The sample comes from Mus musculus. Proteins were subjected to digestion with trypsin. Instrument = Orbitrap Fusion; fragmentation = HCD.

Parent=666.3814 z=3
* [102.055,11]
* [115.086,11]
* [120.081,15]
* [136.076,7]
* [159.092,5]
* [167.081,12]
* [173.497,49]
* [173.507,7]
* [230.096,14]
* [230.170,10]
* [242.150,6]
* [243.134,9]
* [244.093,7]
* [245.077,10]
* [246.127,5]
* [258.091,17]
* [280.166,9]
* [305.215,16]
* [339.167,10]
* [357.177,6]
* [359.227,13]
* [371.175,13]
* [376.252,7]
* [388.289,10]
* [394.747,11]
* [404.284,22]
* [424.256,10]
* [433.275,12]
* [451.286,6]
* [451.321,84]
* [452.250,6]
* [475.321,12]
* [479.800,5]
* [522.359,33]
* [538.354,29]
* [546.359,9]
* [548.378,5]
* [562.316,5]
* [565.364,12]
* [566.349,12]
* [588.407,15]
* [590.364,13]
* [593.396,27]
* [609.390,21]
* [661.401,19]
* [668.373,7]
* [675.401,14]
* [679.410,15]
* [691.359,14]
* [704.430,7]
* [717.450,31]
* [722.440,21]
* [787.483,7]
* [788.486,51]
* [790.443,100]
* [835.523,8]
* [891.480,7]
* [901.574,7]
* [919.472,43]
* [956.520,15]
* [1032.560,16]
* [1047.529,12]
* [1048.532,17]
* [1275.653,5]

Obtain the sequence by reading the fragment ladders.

From precursor m/z 666.3814 and charge 3+, the neutral mass comes to 1996.122 Da.

From a start of water plus a proton (19.018), the y ions read from the C-terminal end:
y1 451.321: +432.303 = K(+304.21)
y2 565.364: +114.043 = N
y3 679.410: +114.046 = N
MH+ minus the last y ion: 1317.72 = a stretch of undetermined residues

b ions, from the N-terminus, starting at a proton (1.007):
b1 376.252: +375.245 = A with the terminal +304.21
b2 475.321: +99.069 = V
b3 588.407: +113.086 = L/I
b4 717.450: +129.043 = E
b5 788.486: +71.036 = A
b6 901.574: +113.088 = L/I

Between the cleavages of b 901.574 and y 679.410, by the precursor mass: 417.15 = a stretch of undetermined residues

These steps get as far as [+304.2071]-AVLEAL[417.15 Da]NNK[+304.2071], leaving the gaps open. Mass does not tell L from I, so L stands for either.

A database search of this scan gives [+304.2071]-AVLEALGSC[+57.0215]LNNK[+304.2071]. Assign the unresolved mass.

GSC[+57.0215]L accounts for the 417.15 gap (calc. 417.168).
Calculated mass 1996.127 Da; observed 1996.122 Da.

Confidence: 0.99
Ions assigned:
* 102.06 = immonium E
* 242.15 = int ALG
* 305.22 = tag ion
* 376.25 = b1
* 451.32 = y1
* 475.32 = b2
* 565.36 = y2
* 588.41 = b3
* 661.40 = y3-H2O
* 679.41 = y3
* 717.45 = b4
* 788.49 = b5
* 901.57 = b6